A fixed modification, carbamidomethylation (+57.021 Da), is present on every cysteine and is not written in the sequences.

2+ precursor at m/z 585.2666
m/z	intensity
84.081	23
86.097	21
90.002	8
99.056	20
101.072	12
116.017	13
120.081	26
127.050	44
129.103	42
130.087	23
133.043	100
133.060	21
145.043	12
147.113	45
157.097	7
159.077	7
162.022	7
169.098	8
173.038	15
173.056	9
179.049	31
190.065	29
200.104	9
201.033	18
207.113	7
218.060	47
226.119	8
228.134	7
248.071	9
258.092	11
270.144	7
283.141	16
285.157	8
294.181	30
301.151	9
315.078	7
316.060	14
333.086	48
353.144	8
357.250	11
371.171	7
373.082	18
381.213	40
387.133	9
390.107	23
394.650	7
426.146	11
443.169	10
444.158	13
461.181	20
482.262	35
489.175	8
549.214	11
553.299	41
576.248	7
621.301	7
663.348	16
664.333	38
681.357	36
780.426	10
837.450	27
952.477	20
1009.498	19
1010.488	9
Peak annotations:
  147.113 y1 +K
  294.181 y2 +F
  381.213 y3 +S
  482.262 y4 +T
  553.299 y5 +A
  681.357 y6 +Q
  780.426 y7 +V
  837.450 y8 +G
  952.477 y9 +D
  1009.498 y10 +G
  218.060 b2 +CG
  333.086 b3 +D
  390.107 b4 +G
  489.175 b5 +V
  129.103 y1-H2O
  130.087 y1-NH3
  663.348 y6-H2O
  664.333 y6-NH3
  315.078 b3-H2O
  133.043 a1
  190.065 a2
  461.181 a5
  157.097 internal-GV
  173.056 internal-GD
  200.104 internal-QA
  228.134 internal-VQ
  283.141 internal-QAT-H2O
  285.157 internal-GVQ
  301.151 internal-QAT
  84.081 Imm-K-NH3
  101.072 Imm-Q
  120.081 Imm-F
Ranked matches:
- CGDGVQATSFK [99%]
Modifications: only the fixed ones | Chemical formula: C48H76N14O18S | Calculated monoisotopic mass: 1168.5183 Da | Mass error: +0.3 ppm | Bonds covered: 10 of 10 | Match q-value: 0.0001 | Source protein: H/ACA ribonucleoprotein complex subunit GAR1 (GAR1, P28007) | Residues: 94-104 | Precursor neutral mass: 1168.519 Da | Order not fixed by the main ion series: none

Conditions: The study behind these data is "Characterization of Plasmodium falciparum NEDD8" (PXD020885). Sample species: Saccharomyces cerevisiae. Sample conditions: strain: BY4741; material: anti-HA immunoprecipitate of cell lysate; genotype: wild type; treatment: anti-HA immunoprecipitation; medium: YPD; extract: in-gel tryptic digest. Digestion protease: trypsin. Fragmentation was carried out by HCD, with Q Exactive HF as the instrument.